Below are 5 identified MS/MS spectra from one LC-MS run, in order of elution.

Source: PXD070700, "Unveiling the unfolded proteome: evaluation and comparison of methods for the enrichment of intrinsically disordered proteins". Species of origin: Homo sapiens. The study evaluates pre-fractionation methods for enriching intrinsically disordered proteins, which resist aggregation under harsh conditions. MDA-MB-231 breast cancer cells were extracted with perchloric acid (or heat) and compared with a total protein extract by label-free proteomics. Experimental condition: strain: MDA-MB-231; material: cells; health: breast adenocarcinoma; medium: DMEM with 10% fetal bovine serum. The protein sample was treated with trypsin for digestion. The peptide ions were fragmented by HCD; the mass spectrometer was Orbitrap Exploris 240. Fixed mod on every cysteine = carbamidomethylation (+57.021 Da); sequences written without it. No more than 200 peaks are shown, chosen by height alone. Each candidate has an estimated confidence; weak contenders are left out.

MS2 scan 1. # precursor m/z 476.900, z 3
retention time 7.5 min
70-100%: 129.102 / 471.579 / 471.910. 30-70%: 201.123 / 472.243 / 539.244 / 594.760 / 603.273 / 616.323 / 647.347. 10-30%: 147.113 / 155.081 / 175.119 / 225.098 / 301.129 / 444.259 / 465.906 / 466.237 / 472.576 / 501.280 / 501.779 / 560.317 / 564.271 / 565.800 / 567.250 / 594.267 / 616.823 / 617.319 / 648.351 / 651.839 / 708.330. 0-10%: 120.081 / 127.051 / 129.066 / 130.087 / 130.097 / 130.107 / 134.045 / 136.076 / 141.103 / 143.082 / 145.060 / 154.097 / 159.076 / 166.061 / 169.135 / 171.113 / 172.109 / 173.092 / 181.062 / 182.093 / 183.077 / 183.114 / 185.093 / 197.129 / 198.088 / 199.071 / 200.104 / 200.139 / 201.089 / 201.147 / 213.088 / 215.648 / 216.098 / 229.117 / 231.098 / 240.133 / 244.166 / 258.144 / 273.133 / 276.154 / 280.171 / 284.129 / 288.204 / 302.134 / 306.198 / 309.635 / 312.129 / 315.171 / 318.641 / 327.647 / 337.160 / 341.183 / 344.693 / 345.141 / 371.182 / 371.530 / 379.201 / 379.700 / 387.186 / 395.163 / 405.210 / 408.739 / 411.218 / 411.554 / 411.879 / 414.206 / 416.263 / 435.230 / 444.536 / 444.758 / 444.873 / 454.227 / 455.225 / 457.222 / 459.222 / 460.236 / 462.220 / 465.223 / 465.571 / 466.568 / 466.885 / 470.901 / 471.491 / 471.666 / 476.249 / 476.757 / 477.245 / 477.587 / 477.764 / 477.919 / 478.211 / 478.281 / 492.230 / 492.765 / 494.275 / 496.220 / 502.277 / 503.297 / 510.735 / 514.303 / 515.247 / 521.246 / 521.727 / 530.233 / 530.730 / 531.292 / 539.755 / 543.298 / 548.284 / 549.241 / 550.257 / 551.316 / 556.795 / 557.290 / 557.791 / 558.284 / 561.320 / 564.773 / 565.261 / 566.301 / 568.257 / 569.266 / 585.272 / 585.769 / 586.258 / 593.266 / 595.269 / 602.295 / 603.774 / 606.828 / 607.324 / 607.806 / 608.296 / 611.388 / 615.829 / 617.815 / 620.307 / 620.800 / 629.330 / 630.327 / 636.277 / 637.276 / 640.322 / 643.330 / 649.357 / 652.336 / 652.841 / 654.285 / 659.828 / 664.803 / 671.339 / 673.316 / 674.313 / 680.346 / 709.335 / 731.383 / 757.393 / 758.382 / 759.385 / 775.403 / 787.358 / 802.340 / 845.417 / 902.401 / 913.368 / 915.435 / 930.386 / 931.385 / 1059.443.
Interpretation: SHSPSASQSGSQLR
Probability: 99%
Also possible: nothing close
Chemical formula: C56H93N21O23 | Calculated monoisotopic mass: 1427.6753 Da | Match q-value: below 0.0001 | Measured neutral mass: 1427.678 Da | Order not shown by the fragments: P4-S5
Peak identities:
y1 175.119
y2 288.204
y3 416.263
y4 503.297
y5 560.317
y6 647.347
y7 775.403
y13²⁺ 671.339
b2 225.098
b3 312.129
b5 496.220
b6 567.250
b6²⁺ 284.129
b7 654.285
b7²⁺ 327.647
y5-NH3 543.298
y6-H2O 629.330
y6-H2O²⁺ 315.171
y7-H2O 757.393
y7-NH3 758.382
y7-H2O²⁺ 379.201
y8-NH3 845.417
b6-H2O 549.241
b7-H2O 636.277
b7-H2O²⁺ 318.641
precursor-H2O³⁺ 470.901
y7-H2O²⁺ isotope 379.700
y5 isotope 561.320
b6 isotope 568.257
y6-H2O isotope 630.327
b7-H2O isotope 637.276
y6 isotope 648.351
y6 2nd isotope 649.357
y7-NH3 isotope 759.385

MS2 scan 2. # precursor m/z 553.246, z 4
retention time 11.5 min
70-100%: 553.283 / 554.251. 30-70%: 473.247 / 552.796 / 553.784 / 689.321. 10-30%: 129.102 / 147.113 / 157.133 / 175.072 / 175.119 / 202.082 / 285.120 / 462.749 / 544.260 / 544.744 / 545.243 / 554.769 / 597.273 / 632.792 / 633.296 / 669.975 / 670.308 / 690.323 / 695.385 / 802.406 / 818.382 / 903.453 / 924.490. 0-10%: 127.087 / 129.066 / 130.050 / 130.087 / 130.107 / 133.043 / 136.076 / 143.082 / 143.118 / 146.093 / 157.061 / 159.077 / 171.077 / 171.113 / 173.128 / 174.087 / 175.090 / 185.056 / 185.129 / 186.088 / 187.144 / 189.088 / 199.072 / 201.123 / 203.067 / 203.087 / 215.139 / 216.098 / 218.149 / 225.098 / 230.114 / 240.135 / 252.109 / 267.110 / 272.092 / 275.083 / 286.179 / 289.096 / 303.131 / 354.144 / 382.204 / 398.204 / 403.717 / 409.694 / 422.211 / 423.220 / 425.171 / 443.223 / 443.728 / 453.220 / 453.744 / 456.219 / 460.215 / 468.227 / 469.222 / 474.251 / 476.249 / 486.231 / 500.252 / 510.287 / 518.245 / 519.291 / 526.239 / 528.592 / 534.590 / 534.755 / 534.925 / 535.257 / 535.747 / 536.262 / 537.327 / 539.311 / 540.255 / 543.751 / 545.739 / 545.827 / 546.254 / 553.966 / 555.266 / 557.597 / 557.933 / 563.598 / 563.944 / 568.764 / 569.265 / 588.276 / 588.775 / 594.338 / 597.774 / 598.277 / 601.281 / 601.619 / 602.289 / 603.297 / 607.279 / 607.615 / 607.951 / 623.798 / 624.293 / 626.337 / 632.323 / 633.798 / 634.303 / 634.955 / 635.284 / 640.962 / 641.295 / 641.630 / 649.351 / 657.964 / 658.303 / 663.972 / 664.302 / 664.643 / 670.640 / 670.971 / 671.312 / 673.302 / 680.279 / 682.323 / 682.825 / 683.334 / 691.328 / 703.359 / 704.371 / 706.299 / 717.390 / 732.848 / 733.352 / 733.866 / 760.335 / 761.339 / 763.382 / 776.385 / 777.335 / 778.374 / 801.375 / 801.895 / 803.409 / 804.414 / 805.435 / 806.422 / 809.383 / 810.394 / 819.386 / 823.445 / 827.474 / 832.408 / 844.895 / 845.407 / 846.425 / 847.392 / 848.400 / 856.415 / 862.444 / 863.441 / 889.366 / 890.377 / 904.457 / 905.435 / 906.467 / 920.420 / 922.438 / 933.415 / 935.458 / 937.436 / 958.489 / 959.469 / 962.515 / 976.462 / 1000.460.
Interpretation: DSSTMSHTVAGGGSGDHSHQVR
Probability: 99%
Also possible: nothing close
Chemical formula: C86H136N32O35S | Calculated monoisotopic mass: 2208.9567 Da | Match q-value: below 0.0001 | Measured neutral mass: 2208.955 Da | Order not shown by the fragments: D1-S2, G13-S14, G15-D16, H19-V21
Peak identities:
y1 175.119
y4 539.311
y5 626.337
y6²⁺ 382.204
y8 935.458
y8²⁺ 468.227
y10²⁺ 540.255
y11²⁺ 568.764
y12²⁺ 597.273
y13²⁺ 632.792
y14²⁺ 682.323
y15²⁺ 732.848
y16²⁺ 801.375
y16³⁺ 534.590
y17²⁺ 844.895
y17³⁺ 563.598
y18³⁺ 607.279
y19³⁺ 640.962
y20³⁺ 669.975
b2 203.067
y12-H2O²⁺ 588.276
b2-H2O 185.056
b3-H2O 272.092
a2 175.072
y16³⁺ isotope 534.925
y16³⁺ 2nd isotope 535.257
y11²⁺ isotope 569.265
y12-H2O²⁺ isotope 588.775
y12²⁺ isotope 597.774
y12²⁺ 2nd isotope 598.277
y18³⁺ isotope 607.615
y18³⁺ 2nd isotope 607.951
y13²⁺ isotope 633.296
y13²⁺ 2nd isotope 633.798
y13²⁺ 3rd isotope 634.303
y19³⁺ isotope 641.295
y19³⁺ 2nd isotope 641.630
y20³⁺ isotope 670.308
y20³⁺ 2nd isotope 670.640
y20³⁺ 3rd isotope 670.971
y14²⁺ isotope 682.825
y15²⁺ isotope 733.352

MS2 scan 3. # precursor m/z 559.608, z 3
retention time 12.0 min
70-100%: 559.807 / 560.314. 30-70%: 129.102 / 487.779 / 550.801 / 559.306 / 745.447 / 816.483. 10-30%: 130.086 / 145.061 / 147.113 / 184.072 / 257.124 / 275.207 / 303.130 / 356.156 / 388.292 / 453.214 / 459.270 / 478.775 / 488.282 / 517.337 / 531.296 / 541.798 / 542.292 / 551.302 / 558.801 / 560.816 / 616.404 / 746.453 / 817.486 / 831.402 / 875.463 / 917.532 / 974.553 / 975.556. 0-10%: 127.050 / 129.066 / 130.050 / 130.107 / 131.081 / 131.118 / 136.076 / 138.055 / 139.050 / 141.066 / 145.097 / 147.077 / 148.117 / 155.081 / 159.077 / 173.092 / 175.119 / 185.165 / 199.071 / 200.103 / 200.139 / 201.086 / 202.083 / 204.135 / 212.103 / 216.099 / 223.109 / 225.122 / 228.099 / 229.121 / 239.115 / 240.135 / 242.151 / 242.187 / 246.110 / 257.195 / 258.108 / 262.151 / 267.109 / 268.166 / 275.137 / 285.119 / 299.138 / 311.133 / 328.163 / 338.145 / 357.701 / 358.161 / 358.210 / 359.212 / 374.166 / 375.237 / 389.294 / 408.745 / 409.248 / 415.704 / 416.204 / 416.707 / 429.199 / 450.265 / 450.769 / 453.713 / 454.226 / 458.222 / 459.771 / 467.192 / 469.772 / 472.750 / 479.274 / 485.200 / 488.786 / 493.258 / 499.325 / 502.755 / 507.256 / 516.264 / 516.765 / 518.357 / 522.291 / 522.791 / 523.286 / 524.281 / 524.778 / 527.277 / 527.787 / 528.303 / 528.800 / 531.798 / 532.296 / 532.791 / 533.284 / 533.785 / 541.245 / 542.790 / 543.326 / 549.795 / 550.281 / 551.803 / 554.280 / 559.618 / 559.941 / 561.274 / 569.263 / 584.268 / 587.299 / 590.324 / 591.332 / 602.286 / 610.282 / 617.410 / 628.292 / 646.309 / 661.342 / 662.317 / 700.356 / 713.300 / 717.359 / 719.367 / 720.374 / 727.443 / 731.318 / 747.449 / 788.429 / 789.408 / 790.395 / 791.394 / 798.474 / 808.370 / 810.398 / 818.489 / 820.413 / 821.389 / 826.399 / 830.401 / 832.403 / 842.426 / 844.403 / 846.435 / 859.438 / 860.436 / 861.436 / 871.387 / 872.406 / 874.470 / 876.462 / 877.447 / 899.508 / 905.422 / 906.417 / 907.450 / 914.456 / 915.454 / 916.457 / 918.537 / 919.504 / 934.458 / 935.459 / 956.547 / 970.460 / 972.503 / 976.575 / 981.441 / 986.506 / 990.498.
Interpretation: ESKETAPGGTESQSLR
Probability: 90%
Also possible: nothing close
Chemical formula: C67H113N21O29 | Calculated monoisotopic mass: 1675.8013 Da | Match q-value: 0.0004 | Measured neutral mass: 1675.802 Da | Order not shown by the fragments: E1-K3, E4-A6, S12-Q13, S14-L15
Peak identities:
y1 175.119
y3 375.237
y5 590.324
y6 719.367
y7 820.413
y8 877.447
y9 934.458
y10²⁺ 516.264
b3²⁺ 173.092
b6 646.309
b9²⁺ 429.199
y3-NH3 358.210
y8-H2O 859.438
y9-H2O 916.457
y10-H2O²⁺ 507.256
b2-H2O 199.071
b6-H2O 628.292
y3-NH3 isotope 359.212
y10²⁺ isotope 516.765
y5 isotope 591.332
y6 isotope 720.374
y8-H2O isotope 860.436
y8-H2O 2nd isotope 861.436
y9 isotope 935.459
Probably co-isolated: GSGTAEVELKK (2+), giving b2 145.061, y1 147.113, b3 202.083, y2 275.207, b4 303.130, b5 374.166, y3 388.292, y4 517.337, y5 616.404, b8 731.318, y6 745.447, y7 816.483, b9 844.403, y8 917.532, b10 972.503, y9 974.553

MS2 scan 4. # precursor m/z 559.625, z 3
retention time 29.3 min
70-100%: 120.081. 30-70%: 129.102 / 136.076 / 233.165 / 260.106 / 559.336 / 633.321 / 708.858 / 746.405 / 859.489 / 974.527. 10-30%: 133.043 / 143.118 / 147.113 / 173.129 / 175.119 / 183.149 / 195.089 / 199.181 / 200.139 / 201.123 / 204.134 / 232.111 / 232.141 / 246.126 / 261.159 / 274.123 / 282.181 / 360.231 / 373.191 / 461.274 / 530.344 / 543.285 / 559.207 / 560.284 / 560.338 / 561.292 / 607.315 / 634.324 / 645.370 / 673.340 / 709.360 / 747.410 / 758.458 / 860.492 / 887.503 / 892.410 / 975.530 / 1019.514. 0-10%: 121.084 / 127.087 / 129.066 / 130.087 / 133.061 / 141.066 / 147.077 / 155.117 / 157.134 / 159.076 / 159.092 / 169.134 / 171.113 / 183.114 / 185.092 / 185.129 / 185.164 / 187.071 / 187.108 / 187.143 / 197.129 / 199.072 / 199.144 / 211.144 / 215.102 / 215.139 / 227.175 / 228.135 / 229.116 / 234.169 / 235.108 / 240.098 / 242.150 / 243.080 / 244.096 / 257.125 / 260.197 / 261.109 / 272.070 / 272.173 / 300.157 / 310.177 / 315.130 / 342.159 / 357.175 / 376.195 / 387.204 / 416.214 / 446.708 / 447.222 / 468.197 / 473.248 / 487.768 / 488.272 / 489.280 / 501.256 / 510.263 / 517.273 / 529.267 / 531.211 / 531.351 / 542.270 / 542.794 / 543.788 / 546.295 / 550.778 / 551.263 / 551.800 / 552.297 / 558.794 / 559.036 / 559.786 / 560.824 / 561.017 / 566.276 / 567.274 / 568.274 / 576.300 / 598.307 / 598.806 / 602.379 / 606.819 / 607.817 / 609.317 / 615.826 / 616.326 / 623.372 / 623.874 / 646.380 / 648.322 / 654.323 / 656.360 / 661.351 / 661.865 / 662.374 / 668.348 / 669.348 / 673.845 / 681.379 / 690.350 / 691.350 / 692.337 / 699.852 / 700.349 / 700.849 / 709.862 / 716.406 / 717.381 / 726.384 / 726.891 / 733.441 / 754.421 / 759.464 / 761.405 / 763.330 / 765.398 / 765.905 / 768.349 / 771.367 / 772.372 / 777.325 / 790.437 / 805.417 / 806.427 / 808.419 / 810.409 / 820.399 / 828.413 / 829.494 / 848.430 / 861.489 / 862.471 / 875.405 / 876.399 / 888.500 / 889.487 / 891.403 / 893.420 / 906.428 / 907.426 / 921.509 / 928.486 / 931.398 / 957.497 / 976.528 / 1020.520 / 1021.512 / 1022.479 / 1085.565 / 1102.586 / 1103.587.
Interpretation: FLADQQSEIDGLKGR
Probability: 99%
Also possible: nothing close
Chemical formula: C72H117N21O25 | Calculated monoisotopic mass: 1675.8529 Da | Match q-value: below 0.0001 | Measured neutral mass: 1675.853 Da | Order not shown by the fragments: G11-L12
Peak identities:
y1 175.119
y2 232.141
y3 360.231
y5 530.344
y6 645.370
y7 758.458
y8 887.503
y9 974.527
y9²⁺ 487.768
y10 1102.586
y10²⁺ 551.800
y11²⁺ 615.826
y12²⁺ 673.340
y13²⁺ 708.858
y14²⁺ 765.398
b2 261.159
b4 447.222
y9-NH3 957.497
y10-NH3 1085.565
y10-H2O²⁺ 542.794
y10-NH3²⁺ 543.285
y11-H2O²⁺ 606.819
y11-NH3²⁺ 607.315
y13-H2O²⁺ 699.852
y13-NH3²⁺ 700.349
a2 233.165
internal-LAD 300.157
internal-ADQ 315.130
imm(F) 120.081
imm(F) isotope 121.084
a2 isotope 234.169
y9²⁺ isotope 488.272
y5 isotope 531.351
y10-NH3²⁺ isotope 543.788
y10²⁺ isotope 552.297
y11-NH3²⁺ isotope 607.817
y11²⁺ isotope 616.326
y12²⁺ isotope 673.845
y13-NH3²⁺ isotope 700.849
y13²⁺ isotope 709.360
y13²⁺ 2nd isotope 709.862
y7 isotope 759.464
y14²⁺ isotope 765.905
y8 isotope 888.500
y9 isotope 975.530
y9 2nd isotope 976.528
y10 isotope 1103.587

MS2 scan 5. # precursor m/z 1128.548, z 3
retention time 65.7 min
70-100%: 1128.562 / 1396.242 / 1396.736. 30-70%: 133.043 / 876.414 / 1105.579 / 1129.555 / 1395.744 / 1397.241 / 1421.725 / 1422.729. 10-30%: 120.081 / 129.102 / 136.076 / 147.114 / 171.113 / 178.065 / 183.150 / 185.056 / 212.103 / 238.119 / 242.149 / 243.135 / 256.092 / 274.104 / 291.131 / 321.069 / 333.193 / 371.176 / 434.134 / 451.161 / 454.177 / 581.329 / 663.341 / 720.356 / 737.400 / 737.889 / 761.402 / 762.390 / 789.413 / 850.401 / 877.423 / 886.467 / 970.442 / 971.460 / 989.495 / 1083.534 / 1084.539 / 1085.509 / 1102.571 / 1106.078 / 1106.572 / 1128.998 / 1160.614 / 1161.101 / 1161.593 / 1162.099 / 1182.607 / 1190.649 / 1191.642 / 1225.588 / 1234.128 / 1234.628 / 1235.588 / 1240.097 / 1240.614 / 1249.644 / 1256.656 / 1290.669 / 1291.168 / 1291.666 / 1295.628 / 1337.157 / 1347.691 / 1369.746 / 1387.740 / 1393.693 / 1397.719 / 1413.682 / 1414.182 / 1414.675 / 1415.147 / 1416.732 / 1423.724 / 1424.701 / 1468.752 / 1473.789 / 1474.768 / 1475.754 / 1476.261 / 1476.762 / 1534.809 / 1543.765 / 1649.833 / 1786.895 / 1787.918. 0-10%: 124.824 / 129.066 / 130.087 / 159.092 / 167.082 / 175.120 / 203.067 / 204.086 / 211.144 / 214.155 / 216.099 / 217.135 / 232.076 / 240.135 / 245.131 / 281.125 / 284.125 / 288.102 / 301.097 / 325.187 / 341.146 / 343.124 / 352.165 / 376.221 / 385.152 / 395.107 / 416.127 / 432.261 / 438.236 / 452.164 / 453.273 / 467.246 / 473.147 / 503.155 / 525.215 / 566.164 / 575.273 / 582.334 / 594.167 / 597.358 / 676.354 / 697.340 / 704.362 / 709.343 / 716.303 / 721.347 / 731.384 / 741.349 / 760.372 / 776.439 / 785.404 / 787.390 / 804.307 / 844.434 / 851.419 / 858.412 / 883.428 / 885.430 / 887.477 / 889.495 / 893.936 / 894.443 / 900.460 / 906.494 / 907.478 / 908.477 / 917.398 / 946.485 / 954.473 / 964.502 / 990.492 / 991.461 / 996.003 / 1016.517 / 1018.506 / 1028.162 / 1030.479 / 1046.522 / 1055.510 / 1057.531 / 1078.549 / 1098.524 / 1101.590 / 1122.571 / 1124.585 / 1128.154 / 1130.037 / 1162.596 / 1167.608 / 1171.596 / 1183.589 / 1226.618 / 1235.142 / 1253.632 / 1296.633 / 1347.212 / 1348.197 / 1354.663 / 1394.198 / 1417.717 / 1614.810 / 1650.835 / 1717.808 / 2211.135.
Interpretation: DSACCPLLEQPNIVHDLPAAVLSYCQVWK
Probability: 99%
Also possible: nothing close
Chemical formula: C149H231N39O45S3 | Calculated monoisotopic mass: 3382.6148 Da | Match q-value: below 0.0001 | Measured neutral mass: 3382.622 Da | Order not shown by the fragments: D1-S2, E9-Q10, P11-V14, S23-Y24, C25-Q26
Peak identities:
y1 147.114
y2 333.193
y3 432.261
y5 720.356
y7 970.442
y8 1083.534
y9 1182.607
y10 1253.632
y12 1421.725
y13 1534.809
y14 1649.833
y15 1786.895
y19²⁺ 1105.579
y21²⁺ 1234.128
y22²⁺ 1290.669
y23²⁺ 1347.212
y24²⁺ 1395.744
y25²⁺ 1475.754
b2 203.067
b3 274.104
b4 434.134
b5 594.167
b7 804.307
b18²⁺ 1030.479
y1-H2O 129.102
y1-NH3 130.087
y5-NH3²⁺ 352.165
y15-NH3²⁺ 885.430
y20-H2O²⁺ 1160.614
y20-NH3²⁺ 1161.101
b2-H2O 185.056
b3-H2O 256.092
b4-H2O 416.127
internal-PAA 240.135
internal-AAV 242.149
internal-PNI 325.187
internal-CPL 371.176
internal-YCQ 452.164
internal-PLLE 453.273
internal-PLLEQ 581.329
imm(C(cam)) 133.043
imm(Y) 136.076
imm(W) 159.092
internal-PLLEQ isotope 582.334
y8 isotope 1084.539
y19²⁺ isotope 1106.078
y19²⁺ 2nd isotope 1106.572
y20-NH3²⁺ isotope 1161.593
y20-NH3²⁺ 2nd isotope 1162.099
y20-NH3²⁺ 3rd isotope 1162.596
y21²⁺ isotope 1234.628
y22²⁺ isotope 1291.168
y22²⁺ 2nd isotope 1291.666
y24²⁺ isotope 1396.242
y24²⁺ 2nd isotope 1396.736
y24²⁺ 3rd isotope 1397.241
y12 isotope 1422.729
y12 2nd isotope 1423.724
y25²⁺ isotope 1476.261
y25²⁺ 2nd isotope 1476.762
y14 isotope 1650.835